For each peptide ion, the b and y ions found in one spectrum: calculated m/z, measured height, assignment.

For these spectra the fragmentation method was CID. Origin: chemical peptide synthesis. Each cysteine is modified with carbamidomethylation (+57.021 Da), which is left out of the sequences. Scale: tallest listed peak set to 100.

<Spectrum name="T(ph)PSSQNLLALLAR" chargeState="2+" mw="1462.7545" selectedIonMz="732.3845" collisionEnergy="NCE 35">
<mz>246.156 279.074 328.726 359.240 366.106 385.268 442.290 453.138 472.324 506.319 543.361 549.835 581.197 593.351 641.878 656.445 695.240 769.529 808.324 883.572 921.408 992.445 1011.631 1098.663 1105.529 1185.695 1218.613 1289.650</mz>
<intensity>28 11 3 66 2 4 2 4 65 14 100 8 6 40 53 95 24 25 5 44 5 6 27 62 15 21 10 8</intensity>
<annotation>"y2+" "b2+" "y6++" "y3+" "b3+" "y7++" "y8++" "b4+" "y4+" "y9++" "y5+" "y10++" "b5+" "y11++" "y12++" "y6+" "b6+" "y7+" "b7+" "y8+" "b8+" "b9+" "y9+" "y10+" "b10+" "y11+" "b11+" "b12+"</annotation>
</Spectrum>

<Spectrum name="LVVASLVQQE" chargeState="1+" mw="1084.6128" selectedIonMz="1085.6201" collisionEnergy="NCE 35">
<mz>383.265 404.178 470.297 503.246 583.381 616.330 682.450 703.362 774.399 810.508 873.468 938.567</mz>
<intensity>3 5 5 6 46 6 71 13 14 55 18 100</intensity>
<annotation>"b4+" "y3+" "b5+" "y4+" "b6+" "y5+" "b7+" "y6+" "y7+" "b8+" "y8+" "b9+"</annotation>
</Spectrum>

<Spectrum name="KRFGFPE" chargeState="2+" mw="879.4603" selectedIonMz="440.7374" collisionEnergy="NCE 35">
<mz>148.060 245.113 285.203 318.684 367.211 376.690 392.182 432.272 489.293 596.271 636.362 733.414 752.373</mz>
<intensity>6 100 5 2 46 15 5 58 3 4 81 3 6</intensity>
<annotation>"y1+" "y2+" "b2+" "b5++" "b6++" "y6++" "y3+" "b3+" "b4+" "y5+" "b5+" "b6+" "y6+"</annotation>
</Spectrum>

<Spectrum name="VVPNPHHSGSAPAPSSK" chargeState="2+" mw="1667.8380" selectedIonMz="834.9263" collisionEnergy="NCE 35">
<mz>418.230 586.320 630.310 718.357 735.858 781.410 801.410 888.442 1025.501 1083.533 1251.623 1259.613 1470.708</mz>
<intensity>4 4 11 1 100 2 1 4 3 3 3 4 1</intensity>
<annotation>"y4+" "y6+" "y13++" "b15++" "y15++" "b7+" "y9+" "y10+" "y11+" "b11+" "b13+" "y13+" "y15+"</annotation>
</Spectrum>

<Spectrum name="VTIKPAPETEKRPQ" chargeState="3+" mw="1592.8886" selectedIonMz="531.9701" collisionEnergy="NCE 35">
<mz>201.123 244.129 264.666 329.188 354.226 379.711 400.230 418.747 442.302 444.233 469.271 492.759 528.325 576.804 597.840 610.392 640.852 657.368 675.891 697.394 724.417 747.917 758.416 836.488 887.458 937.535 984.511 1066.578 1152.601</mz>
<intensity>5 6 5 2 1 36 8 4 3 1 12 49 2 100 12 7 30 8 4 32 6 17 9 13 1 2 4 2 4</intensity>
<annotation>"b2+" "y2+" "y4++" "y5++" "b7++" "y6++" "y3+" "b8++" "b4+" "y7++" "b9++" "y8++" "y4+" "y10++" "b11++" "b6+" "y11++" "y5+" "b12++" "y12++" "b13++" "y13++" "y6+" "b8+" "y7+" "b9+" "y8+" "b10+" "y10+"</annotation>
</Spectrum>

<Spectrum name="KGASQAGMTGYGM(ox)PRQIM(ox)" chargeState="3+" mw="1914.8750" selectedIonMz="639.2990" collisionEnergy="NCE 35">
<mz>279.137 330.679 404.196 407.196 416.703 432.707 445.213 472.251 514.239 526.745 542.749 543.289 555.256 563.297 593.273 600.310 628.774 658.793 660.350 677.300 687.304 722.823 731.350 755.350 786.852 807.385 819.380 830.368 832.398 864.407 865.887 875.922 889.420 894.397 1027.470 1052.483 1084.491 1109.504 1256.540</mz>
<intensity>3 10 6 3 3 10 2 1 7 9 8 9 11 3 11 3 40 1 60 2 3 3 5 5 2 8 23 3 6 21 10 100 9 4 3 6 3 2 5</intensity>
<annotation>"y2+" "y5++" "y6++" "y3+" "b9++" "y7++" "b10++" "b5+" "y8++" "b11++" "y9++" "b6+" "b12++" "y4+" "y10++" "b7+" "b13++" "y11++" "y5+" "b14++" "y12++" "y13++" "b8+" "b15++" "y14++" "y6+" "b16++" "y15++" "b9+" "y7+" "y16++" "b17++" "b10+" "y17++" "y8+" "b11+" "y9+" "b12+" "b13+"</annotation>
</Spectrum>

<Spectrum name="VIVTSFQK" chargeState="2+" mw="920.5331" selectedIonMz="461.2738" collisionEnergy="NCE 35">
<mz>213.160 312.228 355.198 413.276 422.240 509.272 610.320 709.388 775.435 822.472</mz>
<intensity>30 7 3 2 1 5 21 100 2 2</intensity>
<annotation>"b2+" "b3+" "y6++" "b4+" "y3+" "y4+" "y5+" "y6+" "b7+" "y7+"</annotation>
</Spectrum>

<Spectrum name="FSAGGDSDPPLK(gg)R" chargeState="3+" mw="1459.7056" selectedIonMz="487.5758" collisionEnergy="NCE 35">
<mz>235.108 314.200 363.166 417.257 420.188 463.756 530.341 535.215 549.781 578.291 613.810 627.394 657.326 724.446 737.274</mz>
<intensity>8 2 100 3 1 4 2 2 2 16 44 8 10 9 20</intensity>
<annotation>"b2+" "y4++" "b4+" "y2+" "b5+" "y7++" "y3+" "b6+" "y9++" "y10++" "y11++" "y4+" "y12++" "y5+" "b8+"</annotation>
</Spectrum>